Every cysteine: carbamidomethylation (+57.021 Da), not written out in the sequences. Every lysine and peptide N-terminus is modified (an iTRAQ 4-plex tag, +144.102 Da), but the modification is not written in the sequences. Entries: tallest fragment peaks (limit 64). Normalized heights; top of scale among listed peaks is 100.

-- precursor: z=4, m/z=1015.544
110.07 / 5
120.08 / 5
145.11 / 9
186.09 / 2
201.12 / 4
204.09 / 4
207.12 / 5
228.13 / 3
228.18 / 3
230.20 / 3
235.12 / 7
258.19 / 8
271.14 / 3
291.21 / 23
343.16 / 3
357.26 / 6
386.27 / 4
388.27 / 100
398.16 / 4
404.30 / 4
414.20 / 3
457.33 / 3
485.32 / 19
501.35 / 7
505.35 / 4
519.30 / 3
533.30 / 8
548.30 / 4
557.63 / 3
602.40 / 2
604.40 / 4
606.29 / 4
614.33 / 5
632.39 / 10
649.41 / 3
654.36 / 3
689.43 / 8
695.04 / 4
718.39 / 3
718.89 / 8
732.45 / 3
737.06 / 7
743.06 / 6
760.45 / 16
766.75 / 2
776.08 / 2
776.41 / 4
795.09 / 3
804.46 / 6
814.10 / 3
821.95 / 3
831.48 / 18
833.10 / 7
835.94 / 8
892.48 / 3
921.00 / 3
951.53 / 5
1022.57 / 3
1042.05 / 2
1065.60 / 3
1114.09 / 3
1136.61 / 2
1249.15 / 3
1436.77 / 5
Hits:
1) LVQFQAPHLEEPHLGLESGVGGGVVDLNAFDSTLPK - 0.99
Formula: C178[13C]6H288N46[15N]2O55
Monoisotopic mass: 4058.1357 Da
Backbone bonds with an ion: 27 of 35
Taxon: Mus musculus
Ion assignments: immonium H (110.07), immonium F (120.08), tag ion (145.11), internal NA (186.09), internal PH-28 (207.12), internal VQ (228.13), a1 (230.20), internal PH (235.12), b1 (258.19), internal GVGG (271.14), y1 (291.21), internal DLN (343.16), b2 (357.26), y2 (388.27), internal DLNA (414.20), a3 (457.33), b3 (485.32), y3 (501.35), b8^2+ (533.30), b13^3+ (557.63), y4 (602.40), a4 (604.40), internal PHLEE (606.29), b15^3+ (614.33), b4 (632.39), b10^2+ (654.36), y5 (689.43), b17^3+ (695.04), b11^2+ (718.89), a5 (732.45), b19^3+ (743.06), b5 (760.45), b20^3+ (776.08), b20^3+ isotope (776.41), b21^3+ (795.09), y6 (804.46), b22^3+ (814.10), b6 (831.48), b23^3+ (833.10), b13^2+ (835.94), b14^2+ (892.48), b15^2+ (921.00), y7 (951.53), y8 (1022.57), b17^2+ (1042.05), b8 (1065.60), b19^2+ (1114.09), y9 (1136.61), b23^2+ (1249.15), b11 (1436.77)

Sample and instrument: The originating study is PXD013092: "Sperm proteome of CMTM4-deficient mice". This sample is of Mus musculus origin. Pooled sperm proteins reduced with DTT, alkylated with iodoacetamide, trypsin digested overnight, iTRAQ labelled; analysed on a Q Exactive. Sample details: material: sperm; itraq mix: Cmtm4 knockout and wild type. Cleavage enzyme: trypsin. Acquisition instrument: Q Exactive.